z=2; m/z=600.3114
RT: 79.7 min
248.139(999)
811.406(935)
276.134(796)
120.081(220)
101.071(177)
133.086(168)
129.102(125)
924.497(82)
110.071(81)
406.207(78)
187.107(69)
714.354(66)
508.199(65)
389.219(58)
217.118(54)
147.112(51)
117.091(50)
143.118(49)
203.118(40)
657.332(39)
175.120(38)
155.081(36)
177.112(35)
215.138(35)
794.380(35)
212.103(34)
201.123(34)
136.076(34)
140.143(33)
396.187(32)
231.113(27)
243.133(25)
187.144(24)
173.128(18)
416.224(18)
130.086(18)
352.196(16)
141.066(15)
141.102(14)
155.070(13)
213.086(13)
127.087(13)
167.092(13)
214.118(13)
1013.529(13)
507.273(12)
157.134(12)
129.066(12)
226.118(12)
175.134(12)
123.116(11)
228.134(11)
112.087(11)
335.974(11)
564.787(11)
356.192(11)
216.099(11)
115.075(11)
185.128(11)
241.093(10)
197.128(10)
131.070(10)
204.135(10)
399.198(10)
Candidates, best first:
1) [+57.0215]-AFIPGGPSPGSR: 0.70
2) another sequence or form: 0.30
Precursor neutral mass: 1198.608 Da
Peak annotations:
| m/z | ion |
|---|---|
| 101.071 | a1 |
| 112.087 | immonium R-NH3 |
| 120.081 | immonium F |
| 127.087 | internal-PG-CO |
| 129.066 | b1 |
| 155.081 | internal-PG |
| 175.120 | y1 |
| 212.103 | internal-PGG |
| 248.139 | a2 |
| 276.134 | b2 |
| 389.219 | b3 |
| 396.187 | internal-PGGPS |
| 399.198 | y4-NH3 |
| 406.207 | y9++ |
| 416.224 | y4 |
| 657.332 | y7 |
| 714.354 | y8 |
| 794.380 | y9-NH3 |
| 811.406 | y9 |
| 924.497 | y10 |

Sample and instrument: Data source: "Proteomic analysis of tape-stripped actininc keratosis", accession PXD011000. The sample was obtained from Homo sapiens. Recorded for this sample: material: skin stratum corneum (tape strip); clinical group: actinic keratosis lesion. Protease for the digest: trypsin. MS instrument: Q Exactive | fragmentation: HCD.